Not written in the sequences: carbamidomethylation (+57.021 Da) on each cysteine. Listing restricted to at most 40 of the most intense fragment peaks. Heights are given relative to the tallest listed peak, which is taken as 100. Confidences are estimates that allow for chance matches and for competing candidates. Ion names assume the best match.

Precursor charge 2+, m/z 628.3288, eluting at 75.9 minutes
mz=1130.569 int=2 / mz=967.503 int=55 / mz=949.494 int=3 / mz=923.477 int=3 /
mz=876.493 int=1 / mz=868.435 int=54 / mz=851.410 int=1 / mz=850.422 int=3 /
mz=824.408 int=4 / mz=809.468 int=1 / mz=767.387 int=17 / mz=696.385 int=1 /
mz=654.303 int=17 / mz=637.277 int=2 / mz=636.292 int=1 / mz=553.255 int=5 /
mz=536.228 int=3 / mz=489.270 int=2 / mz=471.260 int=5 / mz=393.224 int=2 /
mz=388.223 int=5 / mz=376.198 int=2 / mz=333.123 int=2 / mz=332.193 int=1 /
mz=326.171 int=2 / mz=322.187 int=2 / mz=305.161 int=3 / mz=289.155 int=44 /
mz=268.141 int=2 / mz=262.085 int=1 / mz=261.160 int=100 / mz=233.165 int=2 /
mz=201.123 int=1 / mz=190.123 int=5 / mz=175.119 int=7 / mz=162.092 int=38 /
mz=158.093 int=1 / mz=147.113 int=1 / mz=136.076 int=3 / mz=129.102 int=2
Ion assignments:
- 175.12: y1 +R
- 322.19: y2 +F
- 393.22: y3 +A
- 553.26: y4 +C
- 654.30: y5 +T
- 767.39: y6 +L
- 868.44: y7 +T
- 967.50: y8 +V
- 289.16: b2 +(+42.01)-VF
- 388.22: b3 +V
- 489.27: b4 +T
- 158.09: y1-NH3
- 305.16: y2-NH3
- 376.20: y3-NH3
- 536.23: y4-NH3
- 636.29: y5-H2O
- 637.28: y5-NH3
- 850.42: y7-H2O
- 851.41: y7-NH3
- 949.49: y8-H2O
- 471.26: b4-H2O
- 261.16: a2
- 201.12: VT internal
- 262.09: TC internal
- 333.12: TCA internal
First choice: (+42.01)-VFVTLTCAFR, probability 99%
PTMs: acetylation on the N-terminus
Molecular formula: C58H90N14O15S
Intensity explained: 83%
Source protein: Beta-arrestin-2 (ARRB2, P32121)
Protein positions: 54-63
Taxon: Homo sapiens
Order not shown by the fragments: V1-F2

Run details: The sample was taken from Homo sapiens. The sample: clinical group: histologically normal; time: adult; material: retina; extract: SDS-PAGE gel protein fractionation; method: gel fractionation, LTQ Orbitrap Elite; fraction: 14. Digestion: trypsin. Precursor fragmentation: HCD.